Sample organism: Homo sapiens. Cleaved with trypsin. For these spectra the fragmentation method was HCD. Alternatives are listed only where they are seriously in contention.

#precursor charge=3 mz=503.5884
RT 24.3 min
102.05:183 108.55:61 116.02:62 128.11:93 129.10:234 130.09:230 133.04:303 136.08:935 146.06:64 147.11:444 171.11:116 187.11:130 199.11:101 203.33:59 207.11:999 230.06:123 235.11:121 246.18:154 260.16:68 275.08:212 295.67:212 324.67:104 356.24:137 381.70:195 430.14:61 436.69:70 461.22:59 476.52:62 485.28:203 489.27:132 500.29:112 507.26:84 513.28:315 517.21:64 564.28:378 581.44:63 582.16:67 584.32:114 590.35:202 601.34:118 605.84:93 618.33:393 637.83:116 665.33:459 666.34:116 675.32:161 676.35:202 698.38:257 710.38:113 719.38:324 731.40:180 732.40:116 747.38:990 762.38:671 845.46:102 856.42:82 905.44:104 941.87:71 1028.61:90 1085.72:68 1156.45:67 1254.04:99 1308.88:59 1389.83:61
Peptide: AYGRGIEPTGNM(+15.99)VK [almost certain, 99%]
PTMs: oxidation on M12
Calculated mass: 1507.7453 Da
Mass error: -1.3 ppm
Intensity explained: 59%
Cleavages seen: 8 of 13
Organism: Homo sapiens
Peak assignments:
ion	m/z
imm(E)	102.05
y1-H2O+	129.10
y1-NH3+	130.09
imm(Y)	136.08
y1+	147.11
int. GI	171.11
int. PT	199.11
a2+	207.11
b2+	235.11
y2+	246.18
y7++	381.70
y4+	507.26
y5+	564.28
b6+	618.33
y12++	637.83
y6+	665.33
y7-CH4SO+	698.38
a7+	719.38
b7+	747.38
y7+	762.38